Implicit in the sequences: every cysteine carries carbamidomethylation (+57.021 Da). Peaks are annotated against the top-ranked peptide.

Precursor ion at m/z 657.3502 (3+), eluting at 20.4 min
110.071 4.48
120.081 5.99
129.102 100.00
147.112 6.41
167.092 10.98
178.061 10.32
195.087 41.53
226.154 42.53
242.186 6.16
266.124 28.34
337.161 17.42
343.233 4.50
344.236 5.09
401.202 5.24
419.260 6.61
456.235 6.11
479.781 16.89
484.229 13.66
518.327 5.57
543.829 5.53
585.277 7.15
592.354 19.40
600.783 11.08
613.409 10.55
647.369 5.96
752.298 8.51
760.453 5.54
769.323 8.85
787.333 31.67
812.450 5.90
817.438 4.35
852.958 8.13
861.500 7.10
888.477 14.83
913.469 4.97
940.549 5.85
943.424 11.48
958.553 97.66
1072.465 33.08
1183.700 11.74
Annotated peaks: {"147.112": "y1", "419.260": "y4", "518.327": "y5", "647.369": "y6", "760.453": "y7", "861.500": "y8", "958.553": "y9", "479.781": "y9++", "543.829": "y10++", "1183.700": "y11", "592.354": "y11++", "817.438": "y15++", "852.958": "y16++", "888.477": "y17++", "195.087": "b2", "266.124": "b3", "337.161": "b4", "484.229": "b5", "585.277": "b6", "787.333": "b8", "129.102": "y1-H2O", "940.549": "y9-H2O", "769.323": "b8-H2O", "167.092": "a2", "456.235": "a5", "226.154": "internal PK", "110.071": "immonium H", "120.081": "immonium F"}
Proposed peptides: {"GHAAFTSDPKPTIEVSGKK": "99%"}
Mods: none | Calculated mass: 1969.0269 Da | Organism: Homo sapiens | Order not fixed by the main ion series: G1-H2, S7-D8, S16-K18

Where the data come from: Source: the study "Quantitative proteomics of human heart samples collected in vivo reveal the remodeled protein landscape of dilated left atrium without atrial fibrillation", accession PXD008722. The specimen is from Homo sapiens. Proteolysis was carried out with trypsin. The fragmentation method was HCD, and the measurements were made on Q Exactive.